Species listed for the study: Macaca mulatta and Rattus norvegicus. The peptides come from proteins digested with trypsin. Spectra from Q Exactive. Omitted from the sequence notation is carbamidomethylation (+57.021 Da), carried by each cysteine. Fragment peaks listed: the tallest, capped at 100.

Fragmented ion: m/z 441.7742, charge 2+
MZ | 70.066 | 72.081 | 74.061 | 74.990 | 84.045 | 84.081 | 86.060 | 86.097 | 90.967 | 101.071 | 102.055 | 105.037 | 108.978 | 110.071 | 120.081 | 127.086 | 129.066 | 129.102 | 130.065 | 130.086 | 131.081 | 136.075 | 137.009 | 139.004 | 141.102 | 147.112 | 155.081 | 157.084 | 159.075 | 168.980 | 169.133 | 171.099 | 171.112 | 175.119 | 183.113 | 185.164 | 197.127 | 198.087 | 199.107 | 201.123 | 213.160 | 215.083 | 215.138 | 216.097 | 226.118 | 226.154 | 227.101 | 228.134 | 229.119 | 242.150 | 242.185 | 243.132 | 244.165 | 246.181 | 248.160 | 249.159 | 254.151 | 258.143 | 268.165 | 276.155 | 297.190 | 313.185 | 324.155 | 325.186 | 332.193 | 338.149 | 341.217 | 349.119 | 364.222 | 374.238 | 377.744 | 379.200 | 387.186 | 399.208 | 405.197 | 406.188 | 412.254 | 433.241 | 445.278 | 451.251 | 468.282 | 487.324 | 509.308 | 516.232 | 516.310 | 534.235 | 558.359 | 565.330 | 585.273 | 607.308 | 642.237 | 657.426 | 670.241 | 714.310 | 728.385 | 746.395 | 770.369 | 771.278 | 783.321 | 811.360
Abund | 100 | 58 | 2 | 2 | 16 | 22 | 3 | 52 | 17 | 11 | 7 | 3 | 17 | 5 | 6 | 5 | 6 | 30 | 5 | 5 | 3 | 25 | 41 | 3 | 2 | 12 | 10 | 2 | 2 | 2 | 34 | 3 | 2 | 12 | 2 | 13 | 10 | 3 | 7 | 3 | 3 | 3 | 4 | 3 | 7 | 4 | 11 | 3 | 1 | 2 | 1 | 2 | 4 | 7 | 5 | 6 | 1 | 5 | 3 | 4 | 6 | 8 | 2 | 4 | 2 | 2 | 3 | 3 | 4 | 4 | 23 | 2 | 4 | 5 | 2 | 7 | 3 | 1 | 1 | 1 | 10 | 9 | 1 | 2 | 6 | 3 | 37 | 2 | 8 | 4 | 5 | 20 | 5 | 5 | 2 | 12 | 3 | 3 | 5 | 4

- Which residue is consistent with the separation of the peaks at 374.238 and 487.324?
  Gap: 113.086 | Match: leucine or isoleucine (L/I) | Residue mass: 113.084

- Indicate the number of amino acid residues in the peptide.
  Peptide length = 9 residues.

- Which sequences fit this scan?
  1. AGPVAIQVK, 0.99

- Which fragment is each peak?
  [(70.066, "Imm-P"), (72.081, "Imm-V"), (84.045, "Imm-Q-17"), (84.081, "Imm-K-17"), (86.097, "Imm-L/I"), (101.071, "a_2"), (127.086, "internal GP-28"), (129.066, "b_2"), (129.102, "y_1-18"), (130.086, "y_1-17"), (147.112, "y_1"), (155.081, "internal GP"), (169.133, "internal PV-28"), (171.112, "internal VA"), (197.127, "internal PV"), (226.118, "b_3"), (228.134, "internal QV"), (242.150, "internal IQ"), (244.165, "y_4^2"), (246.181, "y_2"), (254.151, "internal GPV"), (268.165, "internal PVA"), (297.190, "a_4"), (313.185, "internal AIQ"), (325.186, "b_4"), (341.217, "internal IQV"), (374.238, "y_3"), (377.744, "y_7^2"), (412.254, "internal VAIQ"), (487.324, "y_4"), (509.308, "b_6"), (558.359, "y_5"), (657.426, "y_6")]

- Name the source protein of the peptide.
  Treacle ribosome biosis factor 1 (TCOF1, A0A5F8AIZ1, Macaca mulatta), residues 717 to 725; number of other genes with the same peptide: 1.

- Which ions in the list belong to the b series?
  b2, b3, b4 and b6.

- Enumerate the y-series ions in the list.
  y1, y2, y3, y4, y5, y6 and y7.

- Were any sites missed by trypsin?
  None were missed.